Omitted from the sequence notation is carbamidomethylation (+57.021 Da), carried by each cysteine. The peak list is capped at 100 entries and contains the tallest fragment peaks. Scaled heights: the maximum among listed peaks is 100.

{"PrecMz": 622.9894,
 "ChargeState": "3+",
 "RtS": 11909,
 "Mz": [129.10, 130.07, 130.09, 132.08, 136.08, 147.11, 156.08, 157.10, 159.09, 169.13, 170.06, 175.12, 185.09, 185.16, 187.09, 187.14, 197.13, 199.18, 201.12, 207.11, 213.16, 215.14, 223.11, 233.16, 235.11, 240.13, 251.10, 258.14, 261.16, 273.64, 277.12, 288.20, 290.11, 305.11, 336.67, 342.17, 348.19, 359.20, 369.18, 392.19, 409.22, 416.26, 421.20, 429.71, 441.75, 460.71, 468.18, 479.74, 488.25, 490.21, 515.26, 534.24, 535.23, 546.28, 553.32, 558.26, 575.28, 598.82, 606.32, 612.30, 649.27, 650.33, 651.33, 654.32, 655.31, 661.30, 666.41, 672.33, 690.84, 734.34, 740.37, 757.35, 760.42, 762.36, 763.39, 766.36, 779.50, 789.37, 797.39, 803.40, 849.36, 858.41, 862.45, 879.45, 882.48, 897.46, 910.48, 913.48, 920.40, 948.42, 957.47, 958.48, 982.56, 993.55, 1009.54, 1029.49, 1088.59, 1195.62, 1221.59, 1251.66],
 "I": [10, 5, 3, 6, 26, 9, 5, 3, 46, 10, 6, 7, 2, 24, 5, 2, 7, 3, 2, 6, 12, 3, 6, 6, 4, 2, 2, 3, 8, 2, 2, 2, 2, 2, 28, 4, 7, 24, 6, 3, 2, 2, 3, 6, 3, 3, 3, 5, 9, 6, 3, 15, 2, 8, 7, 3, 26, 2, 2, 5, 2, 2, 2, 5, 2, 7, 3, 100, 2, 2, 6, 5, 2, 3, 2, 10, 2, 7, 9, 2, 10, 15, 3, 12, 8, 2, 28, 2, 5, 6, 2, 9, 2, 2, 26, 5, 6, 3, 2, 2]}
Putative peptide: LFVQHDGLVWPSEPSR - almost certain
Modifications: none
Elemental formula: C86H127N23O24
Monoisotopic mass: 1865.9424 Da
Precursor mass error: +2.1 ppm
Protein match: Arf-GAP with Rho-GAP domain, ANK repeat and PH domain-containing protein 1 (ARAP1, Q96P48)
Protein's organism: Homo sapiens
Order not fixed by the main ion series: L1-F2, V3-D6
Matched peaks:
- y6, 672.33
- imm W, 159.09
- b8, 910.48
- y6++, 336.67
- y5, 575.28
- b9, 1009.54
- y3, 359.20
- int LV-CO, 185.16
- y7, 858.41
- int LV, 213.16
- y4, 488.25
- b7, 797.39
- b2, 261.16
- a8, 882.48
- y1, 175.12
- a2, 233.16
- b6, 740.37
- y7++, 429.71
- y6-H2O, 654.32
- y3-NH3, 342.17
- b10, 1195.62
- y5-NH3, 558.26
- int PS-CO, 157.10
- y7-NH3++, 421.20
- int PS, 185.09
- b14++, 803.40
- y8, 957.47
- y6-NH3, 655.31

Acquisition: Sample species: Homo sapiens. Sample details: material: peripheral blood mononuclear cell nuclear extract; treatment: none (nuclear proteome); extract: nuclear extract, FASP digest; method: label-free, SAX fractionation; fraction: SAX pH 8. Ions fragmented via HCD.